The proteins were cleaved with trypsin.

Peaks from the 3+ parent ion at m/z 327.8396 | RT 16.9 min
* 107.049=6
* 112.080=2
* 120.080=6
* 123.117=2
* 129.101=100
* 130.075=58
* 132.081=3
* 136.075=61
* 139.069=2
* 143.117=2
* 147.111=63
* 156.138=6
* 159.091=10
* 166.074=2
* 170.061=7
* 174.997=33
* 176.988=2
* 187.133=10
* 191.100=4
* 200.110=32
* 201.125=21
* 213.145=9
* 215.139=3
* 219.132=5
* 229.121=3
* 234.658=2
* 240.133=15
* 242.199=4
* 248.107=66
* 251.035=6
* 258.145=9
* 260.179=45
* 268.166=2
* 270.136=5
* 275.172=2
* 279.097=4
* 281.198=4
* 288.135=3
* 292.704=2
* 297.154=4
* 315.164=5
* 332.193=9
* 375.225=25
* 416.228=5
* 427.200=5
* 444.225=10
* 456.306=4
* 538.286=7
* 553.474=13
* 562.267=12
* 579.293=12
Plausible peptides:
1. KEWYDIK - good, 95%
Modified residues: none | Chemical formula: C47H68N10O13 | Calculated mass: 980.4967 Da | Mass error: +0.2 ppm | Explained intensity: 42% | Cleavages seen: 5 of 6 | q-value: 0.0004
Peak assignments:
* 107.049=6 = none
* 112.080=2 = none
* 120.080=6 = none
* 123.117=2 = none
* 129.101=100 = y1-H2O
* 130.075=58 = none
* 132.081=3 = none
* 136.075=61 = immonium Y
* 139.069=2 = none
* 143.117=2 = none
* 147.111=63 = y1
* 156.138=6 = none
* 159.091=10 = immonium W
* 166.074=2 = none
* 170.061=7 = none
* 174.997=33 = none
* 176.988=2 = none
* 187.133=10 = none
* 191.100=4 = none
* 200.110=32 = none
* 201.125=21 = none
* 213.145=9 = none
* 215.139=3 = none
* 219.132=5 = none
* 229.121=3 = none
* 234.658=2 = none
* 240.133=15 = b2-H2O
* 242.199=4 = none
* 248.107=66 = none
* 251.035=6 = none
* 258.145=9 = b2
* 260.179=45 = none
* 268.166=2 = none
* 270.136=5 = none
* 275.172=2 = none
* 279.097=4 = none
* 281.198=4 = none
* 288.135=3 = none
* 292.704=2 = none
* 297.154=4 = none
* 315.164=5 = none
* 332.193=9 = none
* 375.225=25 = y3
* 416.228=5 = a3
* 427.200=5 = y6^2+
* 444.225=10 = b3
* 456.306=4 = none
* 538.286=7 = y4
* 553.474=13 = none
* 562.267=12 = none
* 579.293=12 = none